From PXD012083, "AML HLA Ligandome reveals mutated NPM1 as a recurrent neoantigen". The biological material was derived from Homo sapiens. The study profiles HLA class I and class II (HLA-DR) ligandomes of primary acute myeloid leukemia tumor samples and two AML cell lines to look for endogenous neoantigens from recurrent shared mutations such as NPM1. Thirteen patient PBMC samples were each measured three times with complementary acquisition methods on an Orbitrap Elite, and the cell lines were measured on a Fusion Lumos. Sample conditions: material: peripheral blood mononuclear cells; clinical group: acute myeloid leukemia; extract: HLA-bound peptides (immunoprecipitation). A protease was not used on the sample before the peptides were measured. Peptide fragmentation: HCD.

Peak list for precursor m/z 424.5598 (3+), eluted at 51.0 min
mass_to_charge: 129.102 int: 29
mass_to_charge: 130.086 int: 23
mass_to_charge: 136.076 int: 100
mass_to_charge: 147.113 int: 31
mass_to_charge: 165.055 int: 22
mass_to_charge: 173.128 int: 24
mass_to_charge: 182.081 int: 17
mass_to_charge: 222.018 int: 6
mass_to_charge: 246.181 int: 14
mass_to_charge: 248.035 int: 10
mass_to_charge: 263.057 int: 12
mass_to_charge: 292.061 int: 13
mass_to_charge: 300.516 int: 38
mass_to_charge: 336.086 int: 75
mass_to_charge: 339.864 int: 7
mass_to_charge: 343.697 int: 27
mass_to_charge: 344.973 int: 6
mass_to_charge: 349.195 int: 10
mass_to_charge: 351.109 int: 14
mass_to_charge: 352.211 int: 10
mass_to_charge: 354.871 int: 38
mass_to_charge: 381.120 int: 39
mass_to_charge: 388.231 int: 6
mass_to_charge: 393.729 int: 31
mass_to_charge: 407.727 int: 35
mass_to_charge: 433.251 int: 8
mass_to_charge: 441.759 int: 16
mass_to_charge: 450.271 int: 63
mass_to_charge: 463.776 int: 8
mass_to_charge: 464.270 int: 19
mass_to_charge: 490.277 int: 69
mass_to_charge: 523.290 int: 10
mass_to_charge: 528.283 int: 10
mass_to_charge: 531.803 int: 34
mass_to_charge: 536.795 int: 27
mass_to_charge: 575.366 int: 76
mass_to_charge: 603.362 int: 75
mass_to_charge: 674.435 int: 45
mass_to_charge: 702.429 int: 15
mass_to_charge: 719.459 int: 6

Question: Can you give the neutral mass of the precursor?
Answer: 1270.658 Da, where the mass equals 3 times (m/z − 1.00728).

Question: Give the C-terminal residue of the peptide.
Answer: Residue: tyrosine (Y).

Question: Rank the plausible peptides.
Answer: RMNKRQLYY (very strong, 99%)

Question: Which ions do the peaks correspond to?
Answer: 182.081: y1; 343.697: b5^2; 407.727: b6^2; 464.270: b7^2; 536.795: b8-18^2; 136.076: immonium Y

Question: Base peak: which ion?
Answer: The peak at m/z 136.076 comes from immonium Y, that is, the immonium ion of tyrosine.

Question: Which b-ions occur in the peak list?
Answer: b5, b6 and b7.